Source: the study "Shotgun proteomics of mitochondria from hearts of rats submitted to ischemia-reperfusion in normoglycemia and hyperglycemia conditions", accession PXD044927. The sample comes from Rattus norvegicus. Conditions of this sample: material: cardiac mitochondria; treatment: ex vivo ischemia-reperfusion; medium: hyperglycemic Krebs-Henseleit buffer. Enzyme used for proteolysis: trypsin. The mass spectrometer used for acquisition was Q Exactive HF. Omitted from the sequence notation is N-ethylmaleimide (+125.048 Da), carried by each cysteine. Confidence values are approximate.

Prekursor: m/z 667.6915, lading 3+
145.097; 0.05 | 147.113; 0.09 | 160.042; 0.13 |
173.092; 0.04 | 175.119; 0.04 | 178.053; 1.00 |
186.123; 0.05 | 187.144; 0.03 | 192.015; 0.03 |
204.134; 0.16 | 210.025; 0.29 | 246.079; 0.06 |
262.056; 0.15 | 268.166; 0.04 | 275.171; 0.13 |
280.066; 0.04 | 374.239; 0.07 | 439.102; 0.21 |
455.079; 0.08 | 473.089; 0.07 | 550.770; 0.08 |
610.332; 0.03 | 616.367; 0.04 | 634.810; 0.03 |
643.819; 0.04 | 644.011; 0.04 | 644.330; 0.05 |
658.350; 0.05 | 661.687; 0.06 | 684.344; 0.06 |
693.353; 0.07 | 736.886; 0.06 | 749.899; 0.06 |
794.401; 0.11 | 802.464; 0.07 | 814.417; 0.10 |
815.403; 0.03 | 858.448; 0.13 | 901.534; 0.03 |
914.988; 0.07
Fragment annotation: 145.097 a2, 147.113 y1, 173.092 b2, 186.123 y2-H2O, 204.134 y2, 268.166 b3-H2O, 275.171 y3, 374.239 y4, 550.770 b10(2+), 610.332 y17(3+), 616.367 y6, 634.810 b12-H2O(2+), 643.819 b12(2+), 644.011 y18(3+), 644.330 b6, 661.687 precursor-H2O(3+), 684.344 b13-H2O(2+), 693.353 b13(2+), 736.886 y14(2+), 749.899 b14(2+), 794.401 y15(2+), 802.464 y8, 814.417 b15(2+), 858.448 y16(2+), 901.534 y9, 914.988 y17(2+)
Best candidate: ATLKDDRGQDVSVLEVAGK
Certainty: near certain, 99%
Theoretical neutral mass: 2000.0538 Da
Precursor mass error: -0.6 ppm
Matched intensity: 44%
Bonds covered: 15 of 18
Taxon: Rattus norvegicus